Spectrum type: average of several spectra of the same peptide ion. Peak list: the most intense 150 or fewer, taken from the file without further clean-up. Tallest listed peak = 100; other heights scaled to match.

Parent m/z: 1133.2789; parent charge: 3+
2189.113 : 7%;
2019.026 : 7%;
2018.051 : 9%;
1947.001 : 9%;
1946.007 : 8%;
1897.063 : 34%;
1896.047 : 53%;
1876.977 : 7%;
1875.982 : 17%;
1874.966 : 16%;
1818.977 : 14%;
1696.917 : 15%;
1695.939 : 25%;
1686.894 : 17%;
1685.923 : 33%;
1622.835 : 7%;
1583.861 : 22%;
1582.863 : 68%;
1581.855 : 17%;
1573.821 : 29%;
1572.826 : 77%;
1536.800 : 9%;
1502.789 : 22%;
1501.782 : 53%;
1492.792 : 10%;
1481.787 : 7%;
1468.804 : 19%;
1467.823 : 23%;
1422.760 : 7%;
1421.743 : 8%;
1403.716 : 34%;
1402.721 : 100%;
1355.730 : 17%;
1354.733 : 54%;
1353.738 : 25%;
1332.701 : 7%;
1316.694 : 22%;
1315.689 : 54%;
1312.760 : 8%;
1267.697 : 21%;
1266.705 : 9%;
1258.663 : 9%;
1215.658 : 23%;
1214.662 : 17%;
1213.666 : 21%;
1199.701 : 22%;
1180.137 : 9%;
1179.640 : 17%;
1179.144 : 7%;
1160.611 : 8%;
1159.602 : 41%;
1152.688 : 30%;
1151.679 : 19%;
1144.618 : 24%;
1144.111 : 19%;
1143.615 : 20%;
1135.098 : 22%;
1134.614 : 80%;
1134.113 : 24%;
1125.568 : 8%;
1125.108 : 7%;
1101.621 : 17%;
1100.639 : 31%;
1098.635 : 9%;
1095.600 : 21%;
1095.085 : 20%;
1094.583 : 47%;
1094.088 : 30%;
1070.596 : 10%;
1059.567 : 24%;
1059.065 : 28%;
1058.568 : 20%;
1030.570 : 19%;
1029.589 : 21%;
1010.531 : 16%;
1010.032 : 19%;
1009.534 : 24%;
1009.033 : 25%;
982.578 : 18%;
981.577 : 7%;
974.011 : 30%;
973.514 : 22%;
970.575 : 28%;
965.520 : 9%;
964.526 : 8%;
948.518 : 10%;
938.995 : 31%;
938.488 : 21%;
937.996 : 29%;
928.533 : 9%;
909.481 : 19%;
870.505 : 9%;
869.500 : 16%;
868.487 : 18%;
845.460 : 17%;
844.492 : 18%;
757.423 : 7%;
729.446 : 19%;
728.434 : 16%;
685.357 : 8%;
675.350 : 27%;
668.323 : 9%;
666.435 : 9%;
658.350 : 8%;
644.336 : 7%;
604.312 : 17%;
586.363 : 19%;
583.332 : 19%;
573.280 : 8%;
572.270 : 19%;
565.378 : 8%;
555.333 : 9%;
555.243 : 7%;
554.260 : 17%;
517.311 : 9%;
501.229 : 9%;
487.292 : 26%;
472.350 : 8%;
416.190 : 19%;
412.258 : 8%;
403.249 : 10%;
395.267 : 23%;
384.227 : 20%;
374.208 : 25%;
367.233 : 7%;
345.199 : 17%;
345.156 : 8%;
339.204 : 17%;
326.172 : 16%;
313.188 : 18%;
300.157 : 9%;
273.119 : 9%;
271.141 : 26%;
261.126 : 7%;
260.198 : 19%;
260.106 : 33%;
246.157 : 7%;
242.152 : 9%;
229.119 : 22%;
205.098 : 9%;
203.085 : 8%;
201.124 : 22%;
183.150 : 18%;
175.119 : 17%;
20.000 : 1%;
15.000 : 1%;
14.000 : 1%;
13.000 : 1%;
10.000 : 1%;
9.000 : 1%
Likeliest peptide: Q(pyro)IEPLHAMVKAMGLPLLAVSGVEADDVIGTLAR
Reliability: very likely
Bonds covered: 15 of 32; Source protein: DNA polymerase I (polA, P00582); Position in protein: 91-123; Order not fixed by the main ion series: Q1-I2, E3-M12, G13-L14, P15-L16, A24-D25, D26-I28, G29-L31
Peak identities: {"175.12": "y1", "246.16": "y2", "260.11": "int AMG", "300.16": "int VEA", "326.17": "a3", "395.27": "int PLLA", "517.31": "y5", "658.35": "y13^2", "844.49": "y8", "948.52": "y19^2", "1030.57": "y10", "1058.57": "y31^3", "1070.60": "b21^2", "1159.60": "y11", "1160.61": "y11 isotope", "1258.66": "y12", "1315.69": "y13", "1316.69": "y13 isotope", "1332.70": "b12", "1402.72": "y14", "1403.72": "y14 isotope", "1501.78": "y15", "1502.79": "y15 isotope", "1572.83": "y16", "1573.82": "y16 isotope", "1581.86": "b15-H2O", "1685.92": "y17", "1896.05": "y19", "1897.06": "y19 isotope"}

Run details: This one is from Escherichia coli. MS2 fragmentation method: HCD.